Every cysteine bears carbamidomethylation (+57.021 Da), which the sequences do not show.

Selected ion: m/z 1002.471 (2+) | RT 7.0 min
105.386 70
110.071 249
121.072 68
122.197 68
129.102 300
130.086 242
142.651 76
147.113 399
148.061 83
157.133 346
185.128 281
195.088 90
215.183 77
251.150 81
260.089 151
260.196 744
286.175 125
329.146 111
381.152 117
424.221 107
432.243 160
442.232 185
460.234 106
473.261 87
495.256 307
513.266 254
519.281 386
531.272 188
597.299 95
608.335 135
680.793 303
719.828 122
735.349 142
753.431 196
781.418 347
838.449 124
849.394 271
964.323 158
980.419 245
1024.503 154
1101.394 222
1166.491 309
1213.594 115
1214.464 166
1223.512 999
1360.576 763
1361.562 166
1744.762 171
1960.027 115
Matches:
1. ALTSSALHGGEMGGSESGDLK (confidence 99%)
Modified residues: none; Theoretical neutral mass: 2002.9266 Da; Matched intensity: 76%; Bond coverage: 14 of 20; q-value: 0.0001
Ions assigned: 147.11 y1; 260.20 y2; 432.24 y4; 519.28 y5; 735.35 y7; 849.39 y9; 980.42 y10; 1166.49 y12; 1223.51 y13; 1360.58 y14; 680.79 y14++; 185.13 b2; 286.18 b3; 460.23 b5; 531.27 b6; 781.42 b8; 838.45 b9; 1024.50 b11; 1744.76 b19; 129.10 y1-H2O; 130.09 y1-NH3; 442.23 b5-H2O; 513.27 b6-H2O; 157.13 a2; 195.09 internal-HG; 251.15 internal-LH; 260.09 internal-SGD; 381.15 internal-HGGE; 110.07 imm(H)

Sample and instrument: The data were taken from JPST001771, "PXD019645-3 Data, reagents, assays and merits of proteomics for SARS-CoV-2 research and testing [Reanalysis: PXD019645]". The sample: material: cells. The digest was prepared with trypsin. Measurements were performed with Orbitrap Fusion Lumos as the instrument.